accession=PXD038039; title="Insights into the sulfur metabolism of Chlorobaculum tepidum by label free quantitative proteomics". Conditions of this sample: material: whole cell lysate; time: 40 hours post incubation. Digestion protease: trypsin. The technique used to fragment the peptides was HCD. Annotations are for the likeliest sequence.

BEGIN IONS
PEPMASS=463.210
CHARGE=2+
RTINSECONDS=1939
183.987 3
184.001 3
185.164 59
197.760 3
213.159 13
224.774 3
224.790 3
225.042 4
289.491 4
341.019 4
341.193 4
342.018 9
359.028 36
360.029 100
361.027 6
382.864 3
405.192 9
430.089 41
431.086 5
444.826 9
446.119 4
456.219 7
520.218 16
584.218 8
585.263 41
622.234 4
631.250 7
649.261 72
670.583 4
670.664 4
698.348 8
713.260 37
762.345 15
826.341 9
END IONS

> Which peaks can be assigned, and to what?
584.218 y4, 713.260 y5 +E, 826.341 y6 +I, 213.159 b2 +VI, 405.192 y3-CH4SO, 520.218 y4-CH4SO, 649.261 y5-CH4SO, 762.345 y6-CH4SO, 185.164 a2

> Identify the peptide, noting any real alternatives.
VIEDM[+15.9949]M[+15.9949]R - 0.99

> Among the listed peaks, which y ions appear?
y4, y5 and y6.

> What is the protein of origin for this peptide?
DNA 3'-5' helicase (uvrD, Q8KFI3), residues 374 to 380.